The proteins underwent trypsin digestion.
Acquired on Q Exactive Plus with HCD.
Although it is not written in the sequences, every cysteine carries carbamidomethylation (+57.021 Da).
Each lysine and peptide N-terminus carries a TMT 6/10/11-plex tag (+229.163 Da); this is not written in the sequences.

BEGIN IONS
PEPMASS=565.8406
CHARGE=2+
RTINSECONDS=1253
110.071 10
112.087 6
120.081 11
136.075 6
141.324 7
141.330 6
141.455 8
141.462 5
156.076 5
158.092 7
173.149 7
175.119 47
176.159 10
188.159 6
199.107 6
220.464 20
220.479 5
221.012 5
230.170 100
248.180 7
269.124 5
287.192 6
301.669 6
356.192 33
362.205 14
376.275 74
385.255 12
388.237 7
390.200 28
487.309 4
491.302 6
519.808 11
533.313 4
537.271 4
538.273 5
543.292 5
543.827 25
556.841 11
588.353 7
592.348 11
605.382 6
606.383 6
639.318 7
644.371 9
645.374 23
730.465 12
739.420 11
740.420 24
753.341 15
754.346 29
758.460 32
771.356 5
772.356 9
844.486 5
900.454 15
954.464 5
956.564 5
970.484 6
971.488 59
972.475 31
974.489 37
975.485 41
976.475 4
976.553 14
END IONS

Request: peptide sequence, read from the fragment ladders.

The precursor at m/z 565.8406 with charge 2+ has a neutral mass of 1129.667 Da.

In the y series, reading runs from the C-terminus and begins at water plus a proton (19.018):
y1 175.119: +156.101 = R
y 644.371: +469.252 = an unresolved gap
y 844.486: +200.115 = a gap (could be L/I + S, or T + V, in either order)
Final y -> MH+: 286.19 = G with the terminal +229.16

b ladder, starting at 1.007 for a proton, read from the N-terminus:
b1 287.192: +286.185 = G with the terminal +229.16
b2 388.237: +101.045 = T
b3 487.309: +99.072 = V
b4 588.353: +101.044 = T
b5 645.374: +57.021 = G
b6 758.460: +113.086 = L/I
b8 956.564: +198.104 = a gap (could be P + T, in either order)
From the end of the b ladder to the whole peptide (MH+, less water): 156.10 = R

Sequence with mass gaps: GTVTGL{198.104}R. Mass does not tell L from I, so L stands for either.

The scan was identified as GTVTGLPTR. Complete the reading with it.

198.104 = PT (calculated 198.100)
The peptide's calculated mass is 1129.666 Da.

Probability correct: 0.99
Fragment assignments:
ion	m/z
y1	175.119
y6	644.371
y8	844.486
b1	287.192
b2	388.237
b3	487.309
b4	588.353
b5	645.374
b6	758.460
b8	956.564
y1-NH3	158.092
y3-NH3	356.192
a6	730.465
parent-H2O++	556.841
imm(R-NH3)	112.087
intact tag	230.170